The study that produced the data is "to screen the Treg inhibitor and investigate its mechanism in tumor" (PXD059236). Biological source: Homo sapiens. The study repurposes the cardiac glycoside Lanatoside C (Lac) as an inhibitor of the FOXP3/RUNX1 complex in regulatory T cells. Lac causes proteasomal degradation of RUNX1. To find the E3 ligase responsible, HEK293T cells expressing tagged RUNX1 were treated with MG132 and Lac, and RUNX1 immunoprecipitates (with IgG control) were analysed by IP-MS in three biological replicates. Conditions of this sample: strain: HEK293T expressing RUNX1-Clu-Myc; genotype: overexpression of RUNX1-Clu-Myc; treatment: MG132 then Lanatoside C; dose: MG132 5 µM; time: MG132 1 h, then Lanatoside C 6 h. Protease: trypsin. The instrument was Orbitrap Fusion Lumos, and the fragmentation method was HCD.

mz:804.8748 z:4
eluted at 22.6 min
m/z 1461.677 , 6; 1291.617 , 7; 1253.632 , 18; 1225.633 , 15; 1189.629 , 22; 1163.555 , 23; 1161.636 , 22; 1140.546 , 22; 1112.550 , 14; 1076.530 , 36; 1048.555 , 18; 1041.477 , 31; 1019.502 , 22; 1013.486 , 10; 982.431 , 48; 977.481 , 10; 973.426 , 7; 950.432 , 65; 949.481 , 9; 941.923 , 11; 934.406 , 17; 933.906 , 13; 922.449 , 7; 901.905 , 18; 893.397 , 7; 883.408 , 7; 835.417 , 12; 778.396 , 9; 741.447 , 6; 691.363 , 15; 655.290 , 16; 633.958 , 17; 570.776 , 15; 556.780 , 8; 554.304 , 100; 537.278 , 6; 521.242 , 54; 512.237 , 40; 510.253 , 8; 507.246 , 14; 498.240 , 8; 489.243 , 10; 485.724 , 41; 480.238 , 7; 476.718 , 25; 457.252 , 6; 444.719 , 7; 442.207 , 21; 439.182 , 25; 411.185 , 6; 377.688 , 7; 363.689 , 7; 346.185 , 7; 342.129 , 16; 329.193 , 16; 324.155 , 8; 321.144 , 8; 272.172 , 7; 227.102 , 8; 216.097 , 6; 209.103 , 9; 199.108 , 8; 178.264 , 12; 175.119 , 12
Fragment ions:
m/z 175.119: y1
m/z 199.108: internal-PE-CO
m/z 209.103: b2
m/z 216.097: internal-SQ
m/z 227.102: internal-PE
m/z 272.172: y2
m/z 321.144: b5^2
m/z 324.155: b8^3
m/z 329.193: y3
m/z 342.129: internal-PED
m/z 346.185: y6^2
m/z 377.688: b6^2
m/z 439.182: internal-PPED
m/z 442.207: b7^2
m/z 457.252: y4
m/z 476.718: b8-H2O^2
m/z 485.724: b8^2
m/z 510.253: y10^2
m/z 512.237: b9-H2O^2
m/z 521.242: b9^2
m/z 537.278: y5-NH3
m/z 554.304: y5
m/z 570.776: b10^2
m/z 655.290: y19^3
m/z 691.363: y6
m/z 778.396: y7
m/z 835.417: y8
m/z 883.408: b7
m/z 901.905: y18-CH4SO^2
m/z 922.449: y9
m/z 933.906: y18^2
m/z 934.406: y18^2 M+1
m/z 950.432: y19-CH4SO^2
m/z 973.426: y19-H2O^2
m/z 977.481: b9-CH4SO
m/z 982.431: y19^2
m/z 1013.486: a9
m/z 1019.502: y10
m/z 1041.477: b9
m/z 1076.530: y11
m/z 1112.550: a10
m/z 1140.546: b10
m/z 1163.555: y12
m/z 1189.629: b11-CH4SO
m/z 1225.633: a11
m/z 1253.632: b11
m/z 1291.617: y13
m/z 1461.677: y15-CH4SO
Best match: AHREM(+15.99)LESAVLPPEDM(+15.99)SQSGPSGSHPQGPR, firm
Modifications: oxidation on M5 and oxidation on M16 | Chemical formula: C132H210N42O48S2 | Precursor error: -0.7 ppm | Share of listed intensity explained: 84% | Cleavages seen: 22 of 29 | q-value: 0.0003